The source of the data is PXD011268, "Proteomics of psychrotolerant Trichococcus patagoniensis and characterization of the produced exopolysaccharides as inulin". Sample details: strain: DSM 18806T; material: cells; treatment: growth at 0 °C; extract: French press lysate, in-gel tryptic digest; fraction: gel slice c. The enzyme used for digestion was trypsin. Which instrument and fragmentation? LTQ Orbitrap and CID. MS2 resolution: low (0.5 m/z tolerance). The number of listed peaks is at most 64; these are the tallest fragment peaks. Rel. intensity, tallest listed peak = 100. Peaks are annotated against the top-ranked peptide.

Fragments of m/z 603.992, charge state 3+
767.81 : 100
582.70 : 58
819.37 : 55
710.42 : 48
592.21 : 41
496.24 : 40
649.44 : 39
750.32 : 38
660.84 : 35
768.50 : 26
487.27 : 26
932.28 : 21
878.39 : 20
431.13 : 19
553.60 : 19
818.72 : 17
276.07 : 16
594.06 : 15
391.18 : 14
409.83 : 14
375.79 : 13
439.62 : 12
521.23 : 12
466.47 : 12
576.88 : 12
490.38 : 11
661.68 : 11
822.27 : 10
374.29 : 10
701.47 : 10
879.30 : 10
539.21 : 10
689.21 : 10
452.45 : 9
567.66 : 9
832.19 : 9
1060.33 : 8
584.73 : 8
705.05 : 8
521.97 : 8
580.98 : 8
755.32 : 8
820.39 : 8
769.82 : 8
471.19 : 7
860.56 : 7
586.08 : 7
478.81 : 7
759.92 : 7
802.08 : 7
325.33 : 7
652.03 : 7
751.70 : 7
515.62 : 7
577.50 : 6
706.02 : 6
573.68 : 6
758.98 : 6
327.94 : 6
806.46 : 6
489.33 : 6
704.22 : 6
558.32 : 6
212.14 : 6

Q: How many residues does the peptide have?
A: It has 16 residues.

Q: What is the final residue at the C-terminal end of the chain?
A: Arginine, written R.

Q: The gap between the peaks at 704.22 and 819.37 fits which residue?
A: The observed gap, 115.15, agrees with the residue mass of aspartate (D), 115.03.

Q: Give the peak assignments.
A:
y3 +AKR: 374.29
y4 +F: 521.23
y5 +A: 592.21
y6 +G: 649.44
y7 +T: 750.32
y7²⁺: 375.79
y8 +Q: 878.39
y8²⁺: 439.62
y9²⁺ +I: 496.24
y10²⁺ +D: 553.60
y12²⁺ +LT: 660.84
y13²⁺ +V: 710.42
y14²⁺ +D: 767.81
y15²⁺ +K: 832.19
b2 +M[+15.9949]K: 276.07
b3 +D: 391.18
b6 +VLT: 704.22
b7 +D: 819.37
b8 +I: 932.28
b8²⁺: 466.47
b9 +Q: 1060.33
b15²⁺: 818.72
y9-H2O²⁺: 487.27
y13-H2O²⁺: 701.47
y14-H2O²⁺: 758.98
b7 isotope: 820.39
y8 isotope: 879.30

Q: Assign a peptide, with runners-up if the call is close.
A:
1. M[+15.9949]KDVLTDIQTGAFAKR [secure]

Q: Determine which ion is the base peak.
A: m/z 767.81 is identified as y14²⁺, representing the last 14 residues (DVLTDIQTGAFAKR), charge 2+.

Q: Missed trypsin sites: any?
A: 2, namely after K2 and K15.